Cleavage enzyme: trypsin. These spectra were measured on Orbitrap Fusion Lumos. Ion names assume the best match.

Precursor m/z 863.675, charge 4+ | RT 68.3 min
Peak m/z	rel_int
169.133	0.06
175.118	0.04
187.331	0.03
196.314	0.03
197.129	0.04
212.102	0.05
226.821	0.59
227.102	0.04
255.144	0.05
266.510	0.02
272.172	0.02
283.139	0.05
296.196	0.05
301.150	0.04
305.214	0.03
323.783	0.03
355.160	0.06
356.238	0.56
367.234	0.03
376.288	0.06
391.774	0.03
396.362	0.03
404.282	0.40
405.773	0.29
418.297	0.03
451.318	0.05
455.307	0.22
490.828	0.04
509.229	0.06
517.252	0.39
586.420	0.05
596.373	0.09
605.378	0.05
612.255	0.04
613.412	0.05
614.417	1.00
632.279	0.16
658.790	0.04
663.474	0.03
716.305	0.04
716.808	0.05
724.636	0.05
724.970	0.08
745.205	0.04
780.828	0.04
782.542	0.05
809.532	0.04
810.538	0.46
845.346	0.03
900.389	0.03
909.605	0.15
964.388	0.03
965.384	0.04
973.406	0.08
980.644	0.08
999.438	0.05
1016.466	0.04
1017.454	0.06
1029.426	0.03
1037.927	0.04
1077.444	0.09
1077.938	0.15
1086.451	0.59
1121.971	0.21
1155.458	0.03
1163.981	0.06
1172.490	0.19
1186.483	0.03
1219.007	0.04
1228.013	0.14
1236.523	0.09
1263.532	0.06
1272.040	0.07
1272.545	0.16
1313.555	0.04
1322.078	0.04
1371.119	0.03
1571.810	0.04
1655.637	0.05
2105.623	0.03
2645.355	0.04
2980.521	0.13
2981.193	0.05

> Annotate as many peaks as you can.
614.417 b3 | 1086.451 y19²⁺ | 810.538 b5 | 404.282 b1 | 517.252 y5 | 1121.971 y20²⁺ | 1172.490 y21²⁺ | 1272.545 y23²⁺ iso1 | 632.279 y6 | 909.605 b6 | 1077.938 y19-NH3²⁺ | 1228.013 y22-NH3²⁺ | 1236.523 y22²⁺ | 1077.444 y19-H2O²⁺ | 973.406 y17²⁺ | 980.644 b7 | 724.970 y19³⁺ iso1 | 1272.040 y23²⁺ | 355.160 int(PEQ) | 509.229 y9²⁺ | 376.288 a1 | 169.133 int(PV-CO) | 1017.454 y9 | 1163.981 y21-NH3²⁺ | 1263.532 y23-NH3²⁺ | 283.139 int(AQT-H2O) | 716.808 y13²⁺ iso1 | 296.196 int(PVV) | 255.144 y2-NH3 | 782.542 a5 | 586.420 a3 | 724.636 y19³⁺ | 999.438 y9-H2O | 197.129 int(PV) | 301.150 int(AQT) | 716.305 y13²⁺ | 175.118 y1 | 780.828 y14²⁺ | 227.102 int(PE) | 1037.927 y18²⁺ | 1371.119 y25²⁺ | 845.346 y15²⁺ | 1186.483 y11-NH3 | 305.214 cleaved tag | 367.234 int(PVVA) | 272.172 y2

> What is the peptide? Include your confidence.
[TMTpro]-VPLPVVAQTAPEQQEENNADNRDN[Deamidated]GGMPR [99%]

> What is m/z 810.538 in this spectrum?
The peak at m/z 810.538 comes from b5, that is, the first 5 residues (VPLPV), charge 1+.